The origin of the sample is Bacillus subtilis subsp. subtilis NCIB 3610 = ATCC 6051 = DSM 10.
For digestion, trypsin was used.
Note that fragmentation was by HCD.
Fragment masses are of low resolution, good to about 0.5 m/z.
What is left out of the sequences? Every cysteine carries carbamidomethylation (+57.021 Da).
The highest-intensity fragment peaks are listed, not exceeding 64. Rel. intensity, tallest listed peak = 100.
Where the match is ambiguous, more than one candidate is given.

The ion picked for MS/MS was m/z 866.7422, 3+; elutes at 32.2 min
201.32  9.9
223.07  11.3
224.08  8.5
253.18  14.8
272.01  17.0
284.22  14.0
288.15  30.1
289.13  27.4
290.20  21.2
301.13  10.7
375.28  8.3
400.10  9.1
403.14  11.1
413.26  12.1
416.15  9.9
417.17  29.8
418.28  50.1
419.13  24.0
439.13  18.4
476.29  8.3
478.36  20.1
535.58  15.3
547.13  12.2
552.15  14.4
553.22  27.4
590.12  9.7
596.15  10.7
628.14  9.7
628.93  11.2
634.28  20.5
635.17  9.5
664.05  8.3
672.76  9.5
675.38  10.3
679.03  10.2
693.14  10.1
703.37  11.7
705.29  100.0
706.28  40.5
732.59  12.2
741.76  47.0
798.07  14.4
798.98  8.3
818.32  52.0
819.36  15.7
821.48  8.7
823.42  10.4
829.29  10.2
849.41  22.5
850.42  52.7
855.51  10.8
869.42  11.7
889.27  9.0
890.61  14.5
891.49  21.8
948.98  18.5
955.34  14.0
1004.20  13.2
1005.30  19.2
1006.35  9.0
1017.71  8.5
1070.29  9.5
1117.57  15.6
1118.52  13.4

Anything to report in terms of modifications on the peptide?
Negative.

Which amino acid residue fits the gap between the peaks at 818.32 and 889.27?
The two peaks differ by 70.95; this matches alanine (A), residue mass 71.04.

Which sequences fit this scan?
ISSDYHDADLPEGENHIASATSIR
Confidence: very high, 99%

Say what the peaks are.
y3 at 375.28 | y4 at 476.29 | y5 at 547.13 | y6 at 634.28 | y7 at 705.29 | y9 at 955.34 | y9²⁺ at 478.36 | y13²⁺ at 693.14 | y14²⁺ at 741.76 | y15²⁺ at 798.07 | y16²⁺ at 855.51 | b4 at 403.14 | b6 at 703.37 | b7 at 818.32 | b8 at 889.27 | b10 at 1117.57 | y2 or b3 at 288.15 | y6+i at 635.17 | y7+i at 706.28 | b7+i at 819.36 | b10+i at 1118.52

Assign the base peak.
m/z 705.29 is y7: the last 7 residues (ASATSIR), charge 1+.

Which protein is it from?
tRNA(Met) cytidine acetate ligase (tmcAL, O34513), residues 188 to 211.

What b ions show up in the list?
b4, b6, b7, b8 and b10.

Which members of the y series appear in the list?
y3, y4, y5, y6, y7, y9, y13, y14, y15 and y16.